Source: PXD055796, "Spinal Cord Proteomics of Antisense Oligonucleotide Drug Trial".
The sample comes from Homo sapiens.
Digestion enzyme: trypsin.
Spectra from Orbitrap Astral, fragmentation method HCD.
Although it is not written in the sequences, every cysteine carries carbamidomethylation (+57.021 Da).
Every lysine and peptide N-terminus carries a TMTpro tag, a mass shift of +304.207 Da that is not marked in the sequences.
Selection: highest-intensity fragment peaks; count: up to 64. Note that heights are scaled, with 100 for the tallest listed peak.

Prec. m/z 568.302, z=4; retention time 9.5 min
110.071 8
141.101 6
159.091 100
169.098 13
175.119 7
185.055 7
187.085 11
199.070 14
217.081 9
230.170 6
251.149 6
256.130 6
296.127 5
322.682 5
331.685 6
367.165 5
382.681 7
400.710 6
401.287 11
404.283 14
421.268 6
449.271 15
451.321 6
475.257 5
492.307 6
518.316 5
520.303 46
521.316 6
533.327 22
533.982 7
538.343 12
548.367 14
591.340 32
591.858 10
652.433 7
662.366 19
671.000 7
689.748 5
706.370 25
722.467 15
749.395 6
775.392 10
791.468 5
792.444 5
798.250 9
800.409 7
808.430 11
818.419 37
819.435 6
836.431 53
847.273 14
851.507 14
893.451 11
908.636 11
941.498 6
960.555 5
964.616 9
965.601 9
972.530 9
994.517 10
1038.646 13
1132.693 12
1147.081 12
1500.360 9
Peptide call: GSAADSEESPAIEAIHLLR
Estimated probability: 0.99
Theoretical neutral mass: 2269.1875 Da | Share of listed intensity explained: 29% | Backbone bonds with an ion: 11 of 18 | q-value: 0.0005 | Species: Homo sapiens | Order not fixed by the main ion series: G1-S2, S6-S9, A11-I12, A14-I15
Matched peaks: 110.071 is imm. H | 175.119 is y1 | 256.130 is internal SPA | 401.287 is y3 | 421.268 is a2 | 449.271 is b2 | 492.307 is a3 | 518.316 is y9^2 | 520.303 is b3 | 521.316 is y4-NH3 | 538.343 is y4 | 591.340 is b4 | 706.370 is b5 | 722.467 is y6 | 775.392 is b6-H2O | 851.507 is y7 | 1132.693 is y10